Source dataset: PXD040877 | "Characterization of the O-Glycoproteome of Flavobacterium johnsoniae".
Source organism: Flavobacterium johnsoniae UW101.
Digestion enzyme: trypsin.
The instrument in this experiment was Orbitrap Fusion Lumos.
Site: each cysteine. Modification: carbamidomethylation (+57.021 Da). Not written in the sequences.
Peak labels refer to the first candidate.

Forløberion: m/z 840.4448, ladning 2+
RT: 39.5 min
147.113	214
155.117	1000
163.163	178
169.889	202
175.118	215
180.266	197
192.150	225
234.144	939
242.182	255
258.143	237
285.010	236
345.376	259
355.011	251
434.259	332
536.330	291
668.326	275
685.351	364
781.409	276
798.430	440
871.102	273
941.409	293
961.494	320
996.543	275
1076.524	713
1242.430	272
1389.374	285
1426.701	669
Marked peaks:
147.113	y1 +K
234.144	y2 +S
434.259	y4 +SI
1426.701	y13
155.117	b1 +(+26.02)-K
685.351	b6
798.430	b7 +L
961.494	b8 +Y
1076.524	b9 +D
668.326	b6-NH3
781.409	b7-NH3
258.143	internal-VAS
Match: (+26.02)-KVTNTDLYDVASISK (prob. 0.90)
PTMs: an acetaldehyde adduct on the N-terminus; Monoisotopic mass: 1678.8778 Da; Precursor error: -1.6 ppm; Explained intensity: 61%; Bond coverage: 9 of 14; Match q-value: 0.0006; Order not fixed by the main ion series: T3-D6, V10-A11, S12-I13